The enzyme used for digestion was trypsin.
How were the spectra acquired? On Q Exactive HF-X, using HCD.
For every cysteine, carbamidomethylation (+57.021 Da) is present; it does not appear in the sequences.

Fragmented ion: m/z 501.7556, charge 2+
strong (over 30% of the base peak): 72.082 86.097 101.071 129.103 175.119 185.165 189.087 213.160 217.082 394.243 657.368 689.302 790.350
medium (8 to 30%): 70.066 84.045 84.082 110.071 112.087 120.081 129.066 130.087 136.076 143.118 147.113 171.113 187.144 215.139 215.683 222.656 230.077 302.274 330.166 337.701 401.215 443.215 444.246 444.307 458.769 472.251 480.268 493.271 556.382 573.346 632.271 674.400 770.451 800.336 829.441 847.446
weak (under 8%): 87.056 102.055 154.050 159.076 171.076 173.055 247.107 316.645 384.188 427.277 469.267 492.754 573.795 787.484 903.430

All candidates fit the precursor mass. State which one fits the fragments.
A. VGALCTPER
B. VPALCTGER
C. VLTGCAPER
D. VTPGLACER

C; VLTGCAPER.

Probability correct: 0.99
Identified fragments: 175.119 (y(1)), 401.215 (y(3)), 472.251 (y(4)), 632.271 (y(5)), 316.645 (y(5)²⁺), 689.302 (y(6)), 790.350 (y(7)), 903.430 (y(8)), 213.160 (b(2)), 384.188 (y(3)-NH3), 443.215 (y(8)-H2O²⁺), 185.165 (a(2)), 492.754 (precursor-H2O²⁺), 159.076 (int. TG), 187.144 (int. LT-CO), 215.139 (int. LT), 70.066 (imm. P), 72.082 (imm. V), 84.045 (imm. E-H2O), 86.097 (imm. L/I), 102.055 (imm. E), 112.087 (imm. R-NH3)